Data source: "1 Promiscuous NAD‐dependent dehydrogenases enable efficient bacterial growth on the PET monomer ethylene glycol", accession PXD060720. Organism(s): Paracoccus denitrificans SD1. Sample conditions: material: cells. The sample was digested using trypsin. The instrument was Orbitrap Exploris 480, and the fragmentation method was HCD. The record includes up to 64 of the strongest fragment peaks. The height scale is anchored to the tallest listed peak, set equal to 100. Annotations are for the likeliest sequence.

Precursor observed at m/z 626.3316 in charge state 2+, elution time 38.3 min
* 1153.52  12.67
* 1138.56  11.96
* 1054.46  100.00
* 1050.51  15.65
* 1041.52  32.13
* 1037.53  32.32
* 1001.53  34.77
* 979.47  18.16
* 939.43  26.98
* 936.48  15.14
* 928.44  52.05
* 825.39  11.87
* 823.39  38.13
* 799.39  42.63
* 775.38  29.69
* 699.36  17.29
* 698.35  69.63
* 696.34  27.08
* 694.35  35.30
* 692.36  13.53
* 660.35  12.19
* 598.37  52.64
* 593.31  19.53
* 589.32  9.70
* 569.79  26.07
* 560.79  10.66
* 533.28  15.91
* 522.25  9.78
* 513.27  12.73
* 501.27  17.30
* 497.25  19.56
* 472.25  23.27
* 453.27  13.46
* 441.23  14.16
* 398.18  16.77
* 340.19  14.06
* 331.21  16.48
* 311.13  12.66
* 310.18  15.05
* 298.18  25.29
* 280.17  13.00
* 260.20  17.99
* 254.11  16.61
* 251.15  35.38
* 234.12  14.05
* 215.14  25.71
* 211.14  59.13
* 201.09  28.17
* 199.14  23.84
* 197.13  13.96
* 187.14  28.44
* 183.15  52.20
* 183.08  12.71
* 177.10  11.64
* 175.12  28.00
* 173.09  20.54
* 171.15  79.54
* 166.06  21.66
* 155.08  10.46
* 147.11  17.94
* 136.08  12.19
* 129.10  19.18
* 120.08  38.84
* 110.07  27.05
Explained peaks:
136.08,Imm-Y
175.12,y1
187.14,a2
197.13,b2-H2O
215.14,b2
298.18,b3-H2O
560.79,y10-H2O²⁺
569.79,y10²⁺
593.31,y5
694.35,y6
823.39,y7
936.48,y8
1037.53,y9
1138.56,y10
Suggested sequence: LTTLETSYAPR - confident, 99%
Mods: none
Molecular formula: C55H90N14O19
Calculated mass: 1250.6507 Da
Error: -1.6 ppm
Source protein: Sodium:dicarboxylate symporter (Pden_4249, A1B9W9)
Position in protein: 146-156
Taxon: Paracoccus denitrificans
Observed mass: 1250.649 Da
Likely co-fragmented peptide: LPIETPEPAER [z=2] - b2 211.14, b4 453.27, y4 472.25, y6 698.35, y7 799.39, y8 928.44, y9 1041.52